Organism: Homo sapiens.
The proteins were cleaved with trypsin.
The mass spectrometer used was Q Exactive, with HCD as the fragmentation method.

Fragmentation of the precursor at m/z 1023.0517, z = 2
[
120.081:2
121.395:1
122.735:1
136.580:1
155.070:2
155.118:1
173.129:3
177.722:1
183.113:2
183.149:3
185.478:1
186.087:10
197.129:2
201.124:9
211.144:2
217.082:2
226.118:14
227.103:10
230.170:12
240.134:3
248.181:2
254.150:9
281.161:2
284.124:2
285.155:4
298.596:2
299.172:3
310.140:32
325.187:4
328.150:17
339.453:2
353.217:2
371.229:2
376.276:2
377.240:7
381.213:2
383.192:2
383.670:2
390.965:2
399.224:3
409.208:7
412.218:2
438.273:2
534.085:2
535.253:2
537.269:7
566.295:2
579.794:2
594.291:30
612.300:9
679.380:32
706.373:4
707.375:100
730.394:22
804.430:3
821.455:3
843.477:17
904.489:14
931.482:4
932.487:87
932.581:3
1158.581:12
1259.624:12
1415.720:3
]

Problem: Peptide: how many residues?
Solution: Residue count: 17.

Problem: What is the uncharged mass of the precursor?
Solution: Evaluating 2 × (m/z − 1.00728) gives 2044.089 Da.

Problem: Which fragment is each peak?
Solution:
707.375 → b4
932.487 → b6
310.140 → PET-H2O internal
679.380 → a4
594.291 → b3
328.150 → PET internal
904.489 → a6
226.118 → PQ internal
1259.624 → b9
230.170 → whole tag
1158.581 → b8
227.103 → PE internal
186.087 → GQ internal
612.300 → PETVGQ internal
201.124 → TV internal
537.269 → b2
377.240 → b1
285.155 → VGQ internal
1415.720 → b11
173.129 → TV-CO internal
183.149 → LP-CO internal
804.430 → b5
299.172 → GQL internal
371.229 → y4-H2O
183.113 → TV-H2O internal
566.295 → a3
211.144 → LP internal
120.081 → imm F

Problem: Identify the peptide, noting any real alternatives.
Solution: (+229.16)-FC(+57.02)GLPQPETVGQLGTVL
Estimated confidence: secure

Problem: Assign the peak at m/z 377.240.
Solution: Ion: b1. m/z: 377.240. Corresponds to the first residue (F), charge 1+.